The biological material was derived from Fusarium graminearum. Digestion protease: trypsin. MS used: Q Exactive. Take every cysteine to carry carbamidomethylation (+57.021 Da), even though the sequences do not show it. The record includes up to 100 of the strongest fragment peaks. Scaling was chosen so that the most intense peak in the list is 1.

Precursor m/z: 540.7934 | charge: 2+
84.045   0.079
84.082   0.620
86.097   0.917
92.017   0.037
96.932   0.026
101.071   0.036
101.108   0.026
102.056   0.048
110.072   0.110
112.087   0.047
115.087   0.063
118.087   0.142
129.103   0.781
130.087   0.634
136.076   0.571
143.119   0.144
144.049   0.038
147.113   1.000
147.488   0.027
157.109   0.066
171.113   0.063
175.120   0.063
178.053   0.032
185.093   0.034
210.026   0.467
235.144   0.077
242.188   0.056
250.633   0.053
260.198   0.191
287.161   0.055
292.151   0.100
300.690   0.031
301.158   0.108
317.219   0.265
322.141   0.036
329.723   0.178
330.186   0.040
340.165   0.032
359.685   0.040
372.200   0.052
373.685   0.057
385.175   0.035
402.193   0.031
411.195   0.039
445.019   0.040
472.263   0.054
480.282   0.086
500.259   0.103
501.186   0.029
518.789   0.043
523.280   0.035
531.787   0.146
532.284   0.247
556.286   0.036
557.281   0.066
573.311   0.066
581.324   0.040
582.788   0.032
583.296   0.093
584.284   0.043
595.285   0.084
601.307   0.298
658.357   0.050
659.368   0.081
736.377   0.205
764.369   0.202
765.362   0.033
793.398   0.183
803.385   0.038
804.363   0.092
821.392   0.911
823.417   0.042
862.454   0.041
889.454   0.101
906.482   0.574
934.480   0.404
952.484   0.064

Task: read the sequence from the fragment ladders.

The 2+ precursor at m/z 540.7934 corresponds to a neutral mass of 1079.572 Da.

y series from the C-terminal end, starting value H2O + H+ (19.018):
y1 147.113: +128.095 = K
y2 260.198: +113.085 = L/I
y3 317.219: +57.021 = G
y4 480.282: +163.063 = Y
Intact peptide (MH+) less the final y ion: 600.30 = an unread stretch

Reading the b ions from the N-terminus, with a proton (1.007) as the start:
b? 372.200: +371.193 = an unread stretch
b? 500.259: +128.059 = Q
b? 601.307: +101.048 = T
b? 764.369: +163.062 = Y
b? 821.392: +57.023 = G
b? 934.480: +113.088 = L/I
Remaining mass between the last b ion and MH+ - H2O: 128.09 = K

Putting the steps together: [gap 371.193]QTYGLK. This is not a full sequence. Leu and Ile weigh the same, so both are written L.

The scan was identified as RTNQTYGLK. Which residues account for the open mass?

371.193 = RTN (calculated 371.192)
The peptide's calculated mass is 1079.572 Da.

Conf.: very strong
Ions assigned:
84.045  imm Q-NH3
84.082  imm K-NH3
86.097  imm L/I
101.071  imm Q
101.108  imm K
112.087  imm R-NH3
129.103  y1-H2O
130.087  y1-NH3
136.076  imm Y
143.119  GL-CO internal
147.113  y1
171.113  GL internal
242.188  y2-H2O
250.633  b4++
260.198  y2
292.151  b5-H2O++
301.158  b5++
317.219  y3
322.141  TYG internal
372.200  b3
373.685  b6-H2O++
402.193  b7-H2O++
411.195  b7++
472.263  a4
480.282  y4
500.259  b4
531.787  parent-H2O++
532.284  parent-NH3++
573.311  a5
583.296  b5-H2O
584.284  b5-NH3
601.307  b5
736.377  a6
764.369  b6
793.398  a7
803.385  b7-H2O
804.363  b7-NH3
821.392  b7
906.482  a8
934.480  b8